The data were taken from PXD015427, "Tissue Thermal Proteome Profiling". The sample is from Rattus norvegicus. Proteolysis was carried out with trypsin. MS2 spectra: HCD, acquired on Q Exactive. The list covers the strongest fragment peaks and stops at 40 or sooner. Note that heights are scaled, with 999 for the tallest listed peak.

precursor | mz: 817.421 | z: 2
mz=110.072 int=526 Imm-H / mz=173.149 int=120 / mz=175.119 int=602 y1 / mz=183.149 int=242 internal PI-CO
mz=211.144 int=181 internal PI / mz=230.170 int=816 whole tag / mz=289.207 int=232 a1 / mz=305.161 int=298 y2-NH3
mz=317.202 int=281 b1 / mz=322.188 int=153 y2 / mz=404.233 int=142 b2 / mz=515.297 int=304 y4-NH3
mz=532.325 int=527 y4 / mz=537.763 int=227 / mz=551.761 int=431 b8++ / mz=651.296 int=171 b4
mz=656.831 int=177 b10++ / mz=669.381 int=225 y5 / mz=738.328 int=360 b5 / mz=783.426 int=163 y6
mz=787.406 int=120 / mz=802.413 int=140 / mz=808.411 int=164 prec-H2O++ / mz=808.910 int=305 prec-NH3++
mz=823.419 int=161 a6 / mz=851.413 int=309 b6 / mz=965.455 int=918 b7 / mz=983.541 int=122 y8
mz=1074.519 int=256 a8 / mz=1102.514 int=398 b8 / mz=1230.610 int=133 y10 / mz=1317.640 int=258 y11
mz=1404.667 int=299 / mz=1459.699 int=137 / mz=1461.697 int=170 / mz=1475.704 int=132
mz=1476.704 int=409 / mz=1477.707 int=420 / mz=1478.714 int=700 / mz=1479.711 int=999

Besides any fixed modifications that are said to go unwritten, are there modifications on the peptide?
Yes, this peptide carries a TMT 6/10/11-plex tag on the N-terminus and carbamidomethylation on C4.

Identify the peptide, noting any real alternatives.
(tmt)-SSSC(cam)SINHPIFR (99%)

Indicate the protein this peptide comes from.
Integrin alpha-D (Itgad, Q9QYE7), residues 857 to 868.

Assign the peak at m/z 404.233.
Peak m/z 404.233 -> b2: the first 2 residues (SS), charge 1+.

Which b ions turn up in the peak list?
b1, b2, b4, b5, b6, b7, b8 and b10.